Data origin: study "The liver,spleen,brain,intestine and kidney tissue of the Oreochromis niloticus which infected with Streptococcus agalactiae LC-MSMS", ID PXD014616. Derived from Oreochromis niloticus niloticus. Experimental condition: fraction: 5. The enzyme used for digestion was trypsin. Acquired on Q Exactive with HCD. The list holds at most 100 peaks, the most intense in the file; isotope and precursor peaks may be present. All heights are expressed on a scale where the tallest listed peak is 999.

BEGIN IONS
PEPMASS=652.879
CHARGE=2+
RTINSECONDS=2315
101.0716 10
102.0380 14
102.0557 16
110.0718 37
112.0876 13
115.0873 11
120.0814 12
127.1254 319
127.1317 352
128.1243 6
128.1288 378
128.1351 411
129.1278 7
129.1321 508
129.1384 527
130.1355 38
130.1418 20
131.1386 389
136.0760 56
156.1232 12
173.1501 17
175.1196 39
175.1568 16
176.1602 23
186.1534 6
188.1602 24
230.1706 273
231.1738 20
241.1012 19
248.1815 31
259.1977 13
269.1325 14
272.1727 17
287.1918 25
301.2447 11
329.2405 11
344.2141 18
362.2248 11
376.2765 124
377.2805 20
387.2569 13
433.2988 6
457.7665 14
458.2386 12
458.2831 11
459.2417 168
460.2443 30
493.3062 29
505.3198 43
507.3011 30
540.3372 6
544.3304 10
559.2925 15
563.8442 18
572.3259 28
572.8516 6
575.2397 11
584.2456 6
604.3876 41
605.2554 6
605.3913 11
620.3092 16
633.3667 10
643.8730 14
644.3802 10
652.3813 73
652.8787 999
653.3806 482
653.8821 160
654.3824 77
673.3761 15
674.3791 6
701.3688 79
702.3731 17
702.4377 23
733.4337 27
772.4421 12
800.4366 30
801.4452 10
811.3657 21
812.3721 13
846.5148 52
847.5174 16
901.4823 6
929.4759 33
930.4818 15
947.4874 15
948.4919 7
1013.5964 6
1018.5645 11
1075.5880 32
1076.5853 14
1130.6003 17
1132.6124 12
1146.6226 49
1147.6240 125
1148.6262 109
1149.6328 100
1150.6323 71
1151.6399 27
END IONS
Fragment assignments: 376.2765 y1; 505.3198 y2; 604.3876 y3; 733.4337 y4; 846.5148 y5; 1018.5645 y7; 287.1918 b1; 344.2141 b2; 459.2417 b3; 572.3259 b4; 701.3688 b5; 800.4366 b6; 929.4759 b7; 259.1977 a1; 544.3304 a4; 673.3761 a5; 772.4421 a6; 901.4823 a7; 643.8730 p-H2O²⁺; 652.8787 p²⁺; 102.0557 Imm-E; 230.1706 cleaved tag; 127.1254 reporter; 127.1317 reporter; 128.1243 reporter; 128.1288 reporter; 128.1351 reporter; 129.1278 reporter; 129.1321 reporter; 129.1384 reporter; 130.1355 reporter; 130.1418 reporter; 131.1386 reporter; 231.1738 cleaved tag M+1; 377.2805 y1 M+1; 460.2443 b3 M+1; 605.3913 y3 M+1; 644.3802 p-H2O²⁺ M+1; 653.3806 p²⁺ M+1; 653.8821 p²⁺ M+2; 654.3824 p²⁺ M+3; 674.3791 a5 M+1; 702.3731 b5 M+1; 801.4452 b6 M+1; 847.5174 y5 M+1; 930.4818 b7 M+1
Top candidate: [+229.1629]-GGDIEVEK[+229.1629], 99%
Molecular formula: C51[13C]8H99N11[15N]2O19
Calculated monoisotopic mass: 1303.7389 Da
Bonds covered: 7 of 7
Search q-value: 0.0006
Measured neutral mass: 1303.743 Da
Stretches of unproven order: none